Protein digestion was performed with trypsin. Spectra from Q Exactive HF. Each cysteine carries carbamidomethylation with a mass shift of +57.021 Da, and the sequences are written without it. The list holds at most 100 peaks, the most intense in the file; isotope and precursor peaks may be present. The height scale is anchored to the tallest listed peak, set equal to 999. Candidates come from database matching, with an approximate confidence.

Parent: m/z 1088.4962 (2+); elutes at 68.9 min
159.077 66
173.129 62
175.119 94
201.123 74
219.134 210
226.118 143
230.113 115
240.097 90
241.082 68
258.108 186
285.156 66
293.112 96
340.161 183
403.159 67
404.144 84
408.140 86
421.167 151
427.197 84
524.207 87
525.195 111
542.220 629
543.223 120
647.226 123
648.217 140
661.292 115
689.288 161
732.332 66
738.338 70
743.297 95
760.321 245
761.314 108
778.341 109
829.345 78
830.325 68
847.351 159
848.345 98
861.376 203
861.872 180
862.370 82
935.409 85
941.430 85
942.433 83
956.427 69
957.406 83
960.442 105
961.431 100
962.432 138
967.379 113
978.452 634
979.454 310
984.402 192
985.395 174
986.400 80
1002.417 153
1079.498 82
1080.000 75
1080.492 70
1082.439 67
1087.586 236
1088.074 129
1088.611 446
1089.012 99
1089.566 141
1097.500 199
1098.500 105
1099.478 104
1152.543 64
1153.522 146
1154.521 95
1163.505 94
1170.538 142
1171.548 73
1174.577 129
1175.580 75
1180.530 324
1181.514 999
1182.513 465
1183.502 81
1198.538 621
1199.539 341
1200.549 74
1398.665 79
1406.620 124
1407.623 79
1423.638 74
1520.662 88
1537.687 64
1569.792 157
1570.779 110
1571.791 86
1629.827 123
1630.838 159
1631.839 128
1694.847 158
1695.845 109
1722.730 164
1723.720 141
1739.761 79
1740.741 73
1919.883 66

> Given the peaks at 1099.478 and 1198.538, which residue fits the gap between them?
They sit 99.060 apart, and that matches valine (V) (residue mass 99.068).

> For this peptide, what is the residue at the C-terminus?
Leucine or isoleucine, symbol L/I.

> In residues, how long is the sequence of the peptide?
A total of 19 residues.

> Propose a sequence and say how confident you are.
QEYEDISHPVPQNSDFASI, very high

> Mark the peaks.
219.134 [y2], 978.452 [y9], 1174.577 [y11], 1398.665 [y13], 258.108 [b2], 421.167 [b3], 1002.417 [b8], 1099.478 [b9], 1198.538 [b10], 1423.638 [b12], 1537.687 [b13], 1739.761 [b15], 201.123 [y2-H2O], 960.442 [y9-H2O], 961.431 [y9-NH3], 240.097 [b2-H2O], 241.082 [b2-NH3], 403.159 [b3-H2O], 404.144 [b3-NH3], 647.226 [b5-H2O], 648.217 [b5-NH3], 760.321 [b6-H2O], 847.351 [b7-H2O], 984.402 [b8-H2O], 1082.439 [b9-NH3], 1180.530 [b10-H2O], 1181.514 [b10-NH3], 1406.620 [b12-NH3], 1520.662 [b13-NH3], 1722.730 [b15-NH3], 861.376 [b15-H2O 2+], 935.409 [b16-NH3 2+], 230.113 [a2], 1170.538 [a10], 1079.498 [parent-H2O 2+], 159.077 [int. AS], 226.118 [int. PQ], 293.112 [int. EY], 340.161 [int. PQN], 408.140 [int. YED], 427.197 [int. PQNS], 542.220 [int. PQNSD], 689.288 [int. PQNSDF], 543.223 [int. PQNSD M+1], 861.872 [b15-H2O 2+ M+1], 862.370 [b15-H2O 2+ M+2], 979.454 [y9 M+1], 1080.000 [parent-H2O 2+ M+1], 1171.548 [a10 M+1], 1175.580 [y11 M+1], 1182.513 [b10-NH3 M+1], 1199.539 [b10 M+1], 1200.549 [b10 M+2], 1407.623 [b12-NH3 M+1], 1723.720 [b15-NH3 M+1]

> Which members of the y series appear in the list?
y2, y9, y11 and y13.

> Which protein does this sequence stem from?
Uncharacterized protein (100120541, A0A7M7G5J8), residues 135 to 153.

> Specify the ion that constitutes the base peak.
The annotation at m/z 1181.514 is b10-NH3, which stands for the first 10 residues (QEYEDISHPV), charge 1+ after loss of ammonia.

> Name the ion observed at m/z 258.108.
Peak at m/z 258.108, assigned b2: the first 2 residues (QE), charge 1+.